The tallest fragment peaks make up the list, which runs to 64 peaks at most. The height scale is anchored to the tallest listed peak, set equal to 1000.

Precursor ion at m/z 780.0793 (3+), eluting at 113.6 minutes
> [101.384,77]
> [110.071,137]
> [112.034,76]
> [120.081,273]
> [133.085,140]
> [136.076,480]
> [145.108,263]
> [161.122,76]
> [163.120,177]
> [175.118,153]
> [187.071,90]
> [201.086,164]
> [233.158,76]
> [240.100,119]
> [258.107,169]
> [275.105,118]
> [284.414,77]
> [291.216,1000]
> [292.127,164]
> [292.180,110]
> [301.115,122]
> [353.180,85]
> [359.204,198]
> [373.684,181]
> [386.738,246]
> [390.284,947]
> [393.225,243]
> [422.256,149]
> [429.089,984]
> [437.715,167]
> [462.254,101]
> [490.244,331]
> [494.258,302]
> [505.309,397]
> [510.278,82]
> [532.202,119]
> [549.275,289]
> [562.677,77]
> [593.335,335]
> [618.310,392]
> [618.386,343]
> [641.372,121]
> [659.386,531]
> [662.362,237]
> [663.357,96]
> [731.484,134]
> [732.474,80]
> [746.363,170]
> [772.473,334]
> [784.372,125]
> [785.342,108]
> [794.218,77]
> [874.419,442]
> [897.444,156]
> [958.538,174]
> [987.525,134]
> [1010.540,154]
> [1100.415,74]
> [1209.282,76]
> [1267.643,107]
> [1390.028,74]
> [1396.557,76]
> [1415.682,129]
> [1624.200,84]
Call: [+144.1021]-DVMQQQLAEYQELLDVK[+144.1021] (confidence 0.99)
Calculated monoisotopic mass: 2337.2130 Da
Matched intensity: 40%
Source protein: Lamin-B2 (LMNB2, Q03252)
Order taken from the database: D1-V2, A8-E12
Interpreted peaks: y1 = 291.216; y2 = 390.284; imm(Y) = 136.076; b6 = 874.419; y3 = 505.309; b4 = 618.310; y4 = 618.386; b3 = 490.244; cleaved tag = 145.108; b2 = 359.204; b5 = 746.363; y6-NH3^2 = 422.256; b7 = 987.525; y5 = 731.484; a3 = 462.254

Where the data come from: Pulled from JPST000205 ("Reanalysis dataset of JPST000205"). organism=Homo sapiens. Sample conditions: strain: HCT116; material: cells; health: colorectal cancer; itraq mix: metastatic clone (116, 117) vs non-metastatic parent clone (114, 115). The protease here was trypsin. Measured on LTQ Orbitrap Velos.